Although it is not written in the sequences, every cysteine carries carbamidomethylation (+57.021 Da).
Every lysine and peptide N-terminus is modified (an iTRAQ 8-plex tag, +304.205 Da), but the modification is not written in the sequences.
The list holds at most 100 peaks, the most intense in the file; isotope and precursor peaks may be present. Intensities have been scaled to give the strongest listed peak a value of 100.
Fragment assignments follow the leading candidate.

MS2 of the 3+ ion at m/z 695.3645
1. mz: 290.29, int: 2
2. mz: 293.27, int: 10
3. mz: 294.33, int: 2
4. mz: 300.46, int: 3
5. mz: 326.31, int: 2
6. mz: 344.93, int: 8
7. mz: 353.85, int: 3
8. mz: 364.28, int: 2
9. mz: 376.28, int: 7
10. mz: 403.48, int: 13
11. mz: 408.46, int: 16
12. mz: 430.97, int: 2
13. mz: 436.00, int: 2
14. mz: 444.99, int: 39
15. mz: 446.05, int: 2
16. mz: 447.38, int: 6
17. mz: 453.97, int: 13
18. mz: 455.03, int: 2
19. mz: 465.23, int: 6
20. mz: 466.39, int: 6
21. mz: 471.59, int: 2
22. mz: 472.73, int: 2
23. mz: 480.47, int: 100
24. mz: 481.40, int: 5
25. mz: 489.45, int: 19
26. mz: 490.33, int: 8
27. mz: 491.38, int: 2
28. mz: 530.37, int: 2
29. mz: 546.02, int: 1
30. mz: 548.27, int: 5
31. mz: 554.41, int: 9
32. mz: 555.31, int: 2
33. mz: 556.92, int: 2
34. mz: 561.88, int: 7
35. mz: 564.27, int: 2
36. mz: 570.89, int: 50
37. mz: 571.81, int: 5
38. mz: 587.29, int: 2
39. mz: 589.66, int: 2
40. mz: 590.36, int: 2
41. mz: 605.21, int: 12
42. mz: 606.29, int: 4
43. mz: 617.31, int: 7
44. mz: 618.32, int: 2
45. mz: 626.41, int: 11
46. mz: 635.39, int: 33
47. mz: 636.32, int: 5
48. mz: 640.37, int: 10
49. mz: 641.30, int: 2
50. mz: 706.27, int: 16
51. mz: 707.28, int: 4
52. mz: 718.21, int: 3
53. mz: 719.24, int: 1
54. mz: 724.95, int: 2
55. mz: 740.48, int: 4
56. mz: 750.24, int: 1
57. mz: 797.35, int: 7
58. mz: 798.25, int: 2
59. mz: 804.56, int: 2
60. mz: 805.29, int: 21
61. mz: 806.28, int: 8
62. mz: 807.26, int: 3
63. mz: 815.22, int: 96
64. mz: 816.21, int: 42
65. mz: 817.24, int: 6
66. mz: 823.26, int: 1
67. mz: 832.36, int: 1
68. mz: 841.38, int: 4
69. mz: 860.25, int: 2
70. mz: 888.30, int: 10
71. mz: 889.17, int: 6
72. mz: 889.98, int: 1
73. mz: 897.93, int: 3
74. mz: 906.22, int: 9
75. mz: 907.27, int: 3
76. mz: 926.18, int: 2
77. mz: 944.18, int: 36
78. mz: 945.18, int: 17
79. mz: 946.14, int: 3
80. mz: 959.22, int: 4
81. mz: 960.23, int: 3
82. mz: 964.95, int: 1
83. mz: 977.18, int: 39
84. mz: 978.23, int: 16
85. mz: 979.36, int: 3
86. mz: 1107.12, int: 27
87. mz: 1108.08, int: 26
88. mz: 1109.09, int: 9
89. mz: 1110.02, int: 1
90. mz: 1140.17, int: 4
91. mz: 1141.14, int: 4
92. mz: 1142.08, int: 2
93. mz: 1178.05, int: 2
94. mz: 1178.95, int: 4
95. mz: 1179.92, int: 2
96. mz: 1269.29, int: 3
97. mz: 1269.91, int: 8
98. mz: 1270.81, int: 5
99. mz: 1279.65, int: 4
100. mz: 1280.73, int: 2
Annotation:
408.46,y7++
480.47,b8-H2O++
489.45,b8++
548.27,b3
554.41,y9++
570.89,b9++
589.66,y10++
605.21,y5
606.29,y5 isotope
626.41,b10-H2O++
635.39,b10++ or b4
640.37,y11++
706.27,b5
707.28,b5 isotope
718.21,y6
719.24,y6 isotope
805.29,b6
806.28,b6 isotope
815.22,y7
816.21,y7 isotope
841.38,b14++
888.30,b7-H2O
889.17,b7-H2O isotope
897.93,b15++
906.22,b7
907.27,b7 isotope
944.18,y8
945.18,y8 isotope
977.18,b8
978.23,b8 isotope
1107.12,y9
Suggested sequence: AATSAVTAYEPLDSLDR, probability 0.99
Precursor error: -1.1 ppm
Cleavages seen: 11 of 16
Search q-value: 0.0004
Source protein: RNA-binding protein 15 (Rbm15, M0R3Z8)
Location: 599-615
Residues whose order the peaks leave open: A1-T3, S4-A5, D13-S14, D16-R17

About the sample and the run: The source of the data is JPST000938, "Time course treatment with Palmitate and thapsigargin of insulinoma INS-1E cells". This sample is of Rattus rattus origin. Proteolytic enzyme: trypsin. Instrument: LTQ Orbitrap Velos; fragmentation: CID. MS2 resolution: low (0.5 m/z tolerance).